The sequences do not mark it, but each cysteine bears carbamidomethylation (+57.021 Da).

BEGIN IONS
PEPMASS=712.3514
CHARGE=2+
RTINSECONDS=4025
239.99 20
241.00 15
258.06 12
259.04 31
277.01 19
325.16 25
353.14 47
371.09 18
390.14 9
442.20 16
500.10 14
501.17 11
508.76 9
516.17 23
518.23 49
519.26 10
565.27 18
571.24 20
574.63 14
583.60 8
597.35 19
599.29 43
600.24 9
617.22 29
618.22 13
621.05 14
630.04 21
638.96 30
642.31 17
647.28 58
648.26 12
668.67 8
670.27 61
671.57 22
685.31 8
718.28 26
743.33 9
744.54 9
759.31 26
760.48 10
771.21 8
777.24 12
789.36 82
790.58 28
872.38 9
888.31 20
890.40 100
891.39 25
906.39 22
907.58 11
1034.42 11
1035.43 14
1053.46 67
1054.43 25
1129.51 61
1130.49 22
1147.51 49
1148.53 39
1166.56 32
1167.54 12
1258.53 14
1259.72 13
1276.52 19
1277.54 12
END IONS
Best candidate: EQLYTAAEKIEE (confidence 0.50); alternatively EQIYTAAEKIEE (confidence 0.50)
Observed mass: 1422.688 Da
Peaks accounted for under the best match: y8 = 890.40 | y7 = 789.36 | y9 = 1053.46 | b10-H2O = 1129.51 | y5 = 647.28 | b10 = 1147.51 | y4 = 518.23 | b3-H2O = 353.14 | b10 isotope = 1148.53 | y10 = 1166.56 | y2-H2O = 259.04 | b11^2+ or y11-H2O^2+ = 638.96 | b5-H2O = 617.22 | b7-H2O = 759.31 | y6 = 718.28 | y9 isotope = 1054.43 | y8 isotope = 891.39 | b4-H2O = 516.17 | b8 = 906.39 | b8-H2O = 888.31 | b2-H2O = 239.99 | y2 = 277.01 | b11 = 1276.52 | b3 = 371.09 | b11-H2O = 1258.53 | y9-H2O = 1035.43 | b11-H2O isotope = 1259.72 | b7 = 777.24 | y10 isotope = 1167.54 | b2 = 258.06 | y5 isotope = 648.26 | b9 = 1034.42 | b8 isotope = 907.58 | b7-H2O isotope = 760.48 | y4 isotope = 519.26 | y8-H2O = 872.38 | y3 = 390.14

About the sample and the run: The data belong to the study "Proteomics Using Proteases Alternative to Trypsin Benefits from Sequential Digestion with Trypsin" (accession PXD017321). This one is from Schizosaccharomyces pombe OY26. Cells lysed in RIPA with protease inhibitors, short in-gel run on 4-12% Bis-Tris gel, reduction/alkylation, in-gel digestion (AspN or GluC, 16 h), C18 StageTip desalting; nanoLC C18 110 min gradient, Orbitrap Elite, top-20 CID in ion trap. The peptides result from digestion with Asp-N. Mass spectrometer LTQ Orbitrap Elite, fragmentation CID. Expect fragment mass errors of up to 0.5 m/z.